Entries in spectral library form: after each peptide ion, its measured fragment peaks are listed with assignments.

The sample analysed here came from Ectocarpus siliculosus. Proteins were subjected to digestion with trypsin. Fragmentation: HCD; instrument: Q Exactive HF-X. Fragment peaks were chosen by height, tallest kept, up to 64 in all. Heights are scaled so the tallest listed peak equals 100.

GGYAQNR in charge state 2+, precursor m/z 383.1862
56.050 6
70.066 17
72.082 7
74.061 10
84.045 8 immonium Q-NH3
84.082 30
86.097 14
87.056 9 a_2
98.984 4
101.071 5 immonium Q
102.055 5
104.017 5
110.072 35
112.087 9 immonium R-NH3
113.071 6
115.051 5 b_2
115.087 4
120.081 62
129.103 41
130.087 8
131.082 8
136.076 100 immonium Y
147.114 10
158.093 10 y_1-NH3
159.076 5
159.139 10
175.120 50 y_1
187.143 4
193.098 7
207.112 6
209.105 7
229.119 5
235.107 9
246.144 8
252.110 18
259.147 9
263.102 6
270.120 5
278.115 8 b_3
289.161 6 y_2
302.275 5
309.663 5
348.169 5
350.720 5
356.854 12
362.531 9
365.227 5
366.179 9
374.250 5
375.194 7
380.210 18
417.222 19 y_3
437.724 22
438.759 7
471.226 5
487.268 6
488.259 42 y_4
495.785 13
501.768 5
503.294 12
506.765 9
539.301 16
617.282 4
618.322 12
Posterior probability: 95%

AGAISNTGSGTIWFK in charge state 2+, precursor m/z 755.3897
110.072 4
120.081 11 immonium F
123.117 7
129.066 20 b_2
129.103 20 y_1-H2O
130.087 9 y_1-NH3
136.076 10
143.118 5
147.113 22 y_1
155.082 26
157.134 20 internal AI-CO
159.092 8 immonium W
173.129 5 internal IS-CO
175.120 10
185.129 6 internal AI
195.088 4
200.103 100 b_3
201.124 12 internal IS
202.083 5 internal SN
202.108 9
216.099 7 internal NT
242.150 7 internal GAI
259.141 4
268.166 4
269.125 11
272.158 4 internal AIS
284.188 4
285.193 58 a_4
287.135 15
294.182 32 y_2
303.130 6 internal SNT
306.159 5
311.171 4
312.130 5
313.187 15 b_4
366.141 4
372.226 4 a_5
382.210 4 b_5-H2O
383.170 5
398.205 4
400.220 8 b_5
440.155 4
480.262 49 y_3
485.285 4
587.236 4
590.293 4 y_11-H2O²⁺
593.346 10 y_4
598.286 4 b_7-NH3
603.215 4
683.301 5
700.328 6
701.315 5
751.415 11 y_6
838.450 10 y_7
895.468 38 y_8
978.508 4 y_9-H2O
996.516 23 y_9
1092.547 4 y_10-H2O
1093.538 6 y_10-NH3
1110.559 22 y_10
1179.585 9 y_11-H2O
1180.573 15 y_11-NH3
1197.591 59 y_11
1310.670 4 y_12
Posterior probability: 99%